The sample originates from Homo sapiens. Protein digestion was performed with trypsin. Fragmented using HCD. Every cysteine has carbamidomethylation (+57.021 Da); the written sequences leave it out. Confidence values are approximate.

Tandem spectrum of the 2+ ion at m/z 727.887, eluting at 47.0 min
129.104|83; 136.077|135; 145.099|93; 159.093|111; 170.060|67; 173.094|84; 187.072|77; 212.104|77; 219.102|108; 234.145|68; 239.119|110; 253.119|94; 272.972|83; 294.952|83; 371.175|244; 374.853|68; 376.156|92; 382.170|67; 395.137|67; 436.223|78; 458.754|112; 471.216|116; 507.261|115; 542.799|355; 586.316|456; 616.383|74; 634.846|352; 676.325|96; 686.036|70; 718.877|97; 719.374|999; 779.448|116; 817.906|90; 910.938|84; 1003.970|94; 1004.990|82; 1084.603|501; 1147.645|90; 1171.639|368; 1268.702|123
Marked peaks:
y5 616.383
y6 +Y 779.448
y7^2 +H 458.754
y9 +PA 1084.603
y9^2 542.799
y10 +S 1171.639
y10^2 586.316
y11 +P 1268.702
y11^2 634.846
b3 +WPS 371.175
b6 +PAH 676.325
p-18^2 718.877
p-17^2 719.374
imm. Y 136.077
imm. W 159.093
Best match: WPSPAHYQLLSR
Estimated probability: 0.99
Mods: none; Backbone bonds with an ion: 6 of 11; Species: Homo sapiens; Neutral mass: 1453.759 Da; Order not fixed by the main ion series: P4-A5, Q8-R12